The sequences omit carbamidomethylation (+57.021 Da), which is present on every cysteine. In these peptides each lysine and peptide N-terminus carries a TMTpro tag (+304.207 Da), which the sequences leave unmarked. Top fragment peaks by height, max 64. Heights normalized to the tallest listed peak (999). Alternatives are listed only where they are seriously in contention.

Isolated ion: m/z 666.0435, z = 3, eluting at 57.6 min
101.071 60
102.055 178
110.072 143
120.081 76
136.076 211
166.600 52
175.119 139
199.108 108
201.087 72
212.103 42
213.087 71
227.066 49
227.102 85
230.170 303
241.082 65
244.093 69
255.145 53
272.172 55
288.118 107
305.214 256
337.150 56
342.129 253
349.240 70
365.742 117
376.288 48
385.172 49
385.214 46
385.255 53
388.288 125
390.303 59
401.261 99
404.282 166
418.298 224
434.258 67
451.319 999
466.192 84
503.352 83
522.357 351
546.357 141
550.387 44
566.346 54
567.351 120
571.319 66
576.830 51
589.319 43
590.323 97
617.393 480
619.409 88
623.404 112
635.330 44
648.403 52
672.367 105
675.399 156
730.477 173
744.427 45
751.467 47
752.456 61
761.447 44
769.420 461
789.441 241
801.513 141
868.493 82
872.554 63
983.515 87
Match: VVNIAAEEDQTAK
Estimated confidence: 99%
Mods: only the fixed ones
Chemical formula: C74[13C]14H148N18[15N]4O29
Matched intensity: 38%
Backbone bonds with an ion: 10 of 12
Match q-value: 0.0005
Order not fixed by the main ion series: E7-D9
Assigned peaks:
mz,ion
451.319,y1
617.393,b3
522.357,y2
305.214,tag ion
102.055,imm E
730.477,b4
404.282,b1
801.513,b5
623.404,y3
503.352,b2
872.554,b6
101.071,imm Q
376.288,a1
751.467,y4
Likely also present: LQENPEDVPTGELPR/3 at m/z 666.69, with y1 175.119, y2 272.172, y3 385.255, b2 546.357, y5 571.319, y6 672.367, b3 675.399, y7 769.420, b4 789.441, y8 868.493, y9 983.515

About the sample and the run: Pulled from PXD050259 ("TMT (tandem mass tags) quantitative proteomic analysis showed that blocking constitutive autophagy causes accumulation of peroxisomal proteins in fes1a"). The sample derives from Arabidopsis thaliana. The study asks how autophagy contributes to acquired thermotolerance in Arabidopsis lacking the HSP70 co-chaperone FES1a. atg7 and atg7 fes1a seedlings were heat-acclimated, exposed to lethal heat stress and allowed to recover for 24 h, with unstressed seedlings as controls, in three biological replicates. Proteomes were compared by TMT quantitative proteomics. Sample conditions: material: seedlings; medium: MS solid medium. The proteins had been digested by trypsin. Instrument: Q Exactive HF, HCD.